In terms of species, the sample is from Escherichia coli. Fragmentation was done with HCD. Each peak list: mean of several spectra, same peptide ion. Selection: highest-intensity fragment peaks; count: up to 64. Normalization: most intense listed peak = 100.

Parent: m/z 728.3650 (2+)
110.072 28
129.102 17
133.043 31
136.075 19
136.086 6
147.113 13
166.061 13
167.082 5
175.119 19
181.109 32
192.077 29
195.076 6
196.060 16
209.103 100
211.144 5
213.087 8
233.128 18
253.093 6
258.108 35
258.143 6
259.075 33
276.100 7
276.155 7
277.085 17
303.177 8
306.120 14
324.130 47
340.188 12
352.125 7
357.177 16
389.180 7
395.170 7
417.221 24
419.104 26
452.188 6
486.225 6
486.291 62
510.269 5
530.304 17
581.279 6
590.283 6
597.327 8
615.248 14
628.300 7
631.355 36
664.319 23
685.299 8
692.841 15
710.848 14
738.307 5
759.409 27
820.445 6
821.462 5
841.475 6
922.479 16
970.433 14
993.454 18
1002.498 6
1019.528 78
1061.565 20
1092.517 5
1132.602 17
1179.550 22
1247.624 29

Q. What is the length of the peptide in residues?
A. Length: 13 residues.

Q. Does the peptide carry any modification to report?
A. None.

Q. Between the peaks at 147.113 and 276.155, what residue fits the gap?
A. Spacing 129.042 -> glutamate (E), residue mass 129.043.

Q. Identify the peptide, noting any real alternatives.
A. AHDAGYINQPLEK
Conf.: 99%

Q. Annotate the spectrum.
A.
b2 209.103
y4 486.291
b3 324.130
a2 181.109
y11 1247.624
Imm-H 110.072
y9 1061.565
Imm-Y 136.075
y10 1132.602
y1-H2O 129.102
y12(2+) 692.841
b9 970.433
b3-H2O 306.120
b6 615.248
y1 147.113
PLE internal 340.188
y5-NH3 597.327
y2 276.155
b4 395.170
b5 452.188
y2-H2O 258.143
y7 841.475
HD internal 253.093
PL internal 211.144

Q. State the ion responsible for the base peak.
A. mz=209.103; ion=b2; description=the first 2 residues (AH), charge 1+

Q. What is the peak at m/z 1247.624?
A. The peak at m/z 1247.624 is the ion y11, which here means the last 11 residues (DAGYINQPLEK), charge 1+.